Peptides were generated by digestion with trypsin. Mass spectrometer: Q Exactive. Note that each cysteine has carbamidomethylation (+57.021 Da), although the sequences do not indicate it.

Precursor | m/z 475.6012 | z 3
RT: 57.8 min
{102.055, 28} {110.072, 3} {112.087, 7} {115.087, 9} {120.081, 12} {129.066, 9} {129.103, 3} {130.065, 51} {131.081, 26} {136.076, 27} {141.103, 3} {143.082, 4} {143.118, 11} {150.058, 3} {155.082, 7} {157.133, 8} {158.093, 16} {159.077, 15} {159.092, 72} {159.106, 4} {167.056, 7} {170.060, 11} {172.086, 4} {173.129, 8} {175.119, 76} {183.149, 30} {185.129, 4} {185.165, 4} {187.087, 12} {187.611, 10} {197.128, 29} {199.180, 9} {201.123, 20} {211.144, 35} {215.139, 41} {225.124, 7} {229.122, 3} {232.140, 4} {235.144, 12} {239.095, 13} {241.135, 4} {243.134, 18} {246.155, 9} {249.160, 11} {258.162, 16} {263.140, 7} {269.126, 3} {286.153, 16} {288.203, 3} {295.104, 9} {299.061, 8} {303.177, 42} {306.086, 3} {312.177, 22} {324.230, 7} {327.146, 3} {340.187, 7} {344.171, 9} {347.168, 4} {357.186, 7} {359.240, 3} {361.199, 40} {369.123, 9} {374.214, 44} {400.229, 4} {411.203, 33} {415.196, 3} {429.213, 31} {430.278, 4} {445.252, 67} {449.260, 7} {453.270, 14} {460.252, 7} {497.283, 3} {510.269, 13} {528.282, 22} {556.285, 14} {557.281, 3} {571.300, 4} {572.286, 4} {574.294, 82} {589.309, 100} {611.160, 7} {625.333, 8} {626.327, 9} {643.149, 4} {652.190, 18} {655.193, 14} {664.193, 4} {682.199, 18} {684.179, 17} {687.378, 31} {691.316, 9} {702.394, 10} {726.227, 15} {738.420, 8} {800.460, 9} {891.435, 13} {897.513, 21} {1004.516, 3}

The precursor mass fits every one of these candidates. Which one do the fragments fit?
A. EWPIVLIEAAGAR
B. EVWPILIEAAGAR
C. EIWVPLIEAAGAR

Answer: C, EIWVPLIEAAGAR. Number of matched b and y ions: 11 for A, 13 for B and 16 for C.

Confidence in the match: confident, 99%
Matched peaks: 175.12 (y1), 246.16 (y2), 303.18 (y3), 374.21 (y4), 187.61 (y4²⁺), 445.25 (y5), 574.29 (y6), 687.38 (y7), 800.46 (y8), 897.51 (y9), 449.26 (y9²⁺), 243.13 (b2), 429.21 (b3), 528.28 (b4), 625.33 (b5), 738.42 (b6), 158.09 (y1-NH3), 286.15 (y3-NH3), 357.19 (y4-NH3), 556.29 (y6-H2O), 225.12 (b2-H2O), 411.20 (b3-H2O), 510.27 (b4-H2O), 102.06 (a1), 215.14 (a2), 115.09 (int. AA-CO), 129.07 (int. AG), 143.08 (int. AA), 183.15 (int. PL-CO), 197.13 (int. VP), 211.14 (int. PL), 324.23 (int. PLI), 453.27 (int. PLIE), 112.09 (Imm-R-NH3), 159.09 (Imm-W)